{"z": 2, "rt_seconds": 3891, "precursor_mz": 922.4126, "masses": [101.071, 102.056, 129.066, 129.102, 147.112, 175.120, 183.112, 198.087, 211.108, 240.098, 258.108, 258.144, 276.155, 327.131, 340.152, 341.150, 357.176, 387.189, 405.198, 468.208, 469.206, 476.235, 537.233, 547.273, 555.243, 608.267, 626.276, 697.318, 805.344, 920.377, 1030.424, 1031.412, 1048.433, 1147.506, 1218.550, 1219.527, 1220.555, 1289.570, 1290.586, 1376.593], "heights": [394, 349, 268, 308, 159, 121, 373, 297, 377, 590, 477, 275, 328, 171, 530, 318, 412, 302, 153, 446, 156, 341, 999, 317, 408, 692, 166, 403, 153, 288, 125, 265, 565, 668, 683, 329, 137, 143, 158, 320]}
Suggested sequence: [Gln->pyro-Glu]-QVEQSAAVQDEEAAEEK (0.99)
Share of listed intensity explained: 86% | Bond coverage: 14 of 16 | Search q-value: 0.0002 | From protein: Uncharacterized protein (D9Q98_007998, A0A9D4YTV4) | Protein positions: 497-513 | Precursor neutral mass: 1842.811 Da
Ions assigned: 101.071 is imm Q | 102.056 is imm E | 129.102 is y1-H2O | 147.112 is y1 | 183.112 is a2 | 211.108 is b2 | 240.098 is internal EQ-H2O | 258.108 is internal EQ | 258.144 is y2-H2O | 276.155 is y2 | 340.152 is b3 | 357.176 is internal VEQ | 387.189 is y3-H2O | 405.198 is y3 | 468.208 is b4 | 476.235 is y4 | 537.233 is b5-H2O | 547.273 is y5 | 555.243 is b5 | 608.267 is b6-H2O | 626.276 is b6 | 697.318 is b7 | 805.344 is y7 | 920.377 is y8 | 1030.424 is y9-H2O | 1031.412 is y9-NH3 | 1048.433 is y9 | 1147.506 is y10 | 1218.550 is y11 | 1289.570 is y12 | 1376.593 is y13

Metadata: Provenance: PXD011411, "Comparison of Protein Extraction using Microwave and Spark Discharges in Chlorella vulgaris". This one is from Chlorella vulgaris. Experimental condition: material: whole cells; treatment: spark discharge; extract: pellet; time: directly processed. Enzyme used for proteolysis: trypsin. The spectra come from Q Exactive, and fragmentation was by HCD.